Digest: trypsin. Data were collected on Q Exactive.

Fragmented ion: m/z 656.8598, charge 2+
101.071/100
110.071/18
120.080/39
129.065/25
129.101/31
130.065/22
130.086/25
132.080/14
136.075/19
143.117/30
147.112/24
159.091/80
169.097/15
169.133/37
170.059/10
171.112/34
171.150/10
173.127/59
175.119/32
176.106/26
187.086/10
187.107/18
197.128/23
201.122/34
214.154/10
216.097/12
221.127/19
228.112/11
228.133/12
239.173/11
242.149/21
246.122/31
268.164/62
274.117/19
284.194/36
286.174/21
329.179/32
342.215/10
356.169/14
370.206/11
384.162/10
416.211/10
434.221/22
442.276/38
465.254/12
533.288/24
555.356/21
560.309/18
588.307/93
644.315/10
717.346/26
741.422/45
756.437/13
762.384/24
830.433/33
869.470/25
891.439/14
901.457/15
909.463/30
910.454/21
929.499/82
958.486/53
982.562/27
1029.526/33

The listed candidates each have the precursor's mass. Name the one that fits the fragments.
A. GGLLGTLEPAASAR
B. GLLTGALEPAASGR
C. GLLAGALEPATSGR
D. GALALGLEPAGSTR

Candidate C.

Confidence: 0.99
Interpreted peaks:
175.119 → y(1)
588.307 → y(6)
717.346 → y(7)
830.433 → y(8)
901.457 → y(9)
958.486 → y(10)
1029.526 → y(11)
171.112 → b(2)
284.194 → b(3)
143.117 → a(2)
242.149 → internal LAG
Likely also present: GASWFTQVGTEK, charge 2, m/z 655.82; its peaks: b(2) 129.065, y(1) 147.112, b(3) 216.097, y(4) 434.221, y(5) 533.288, y(8) 909.463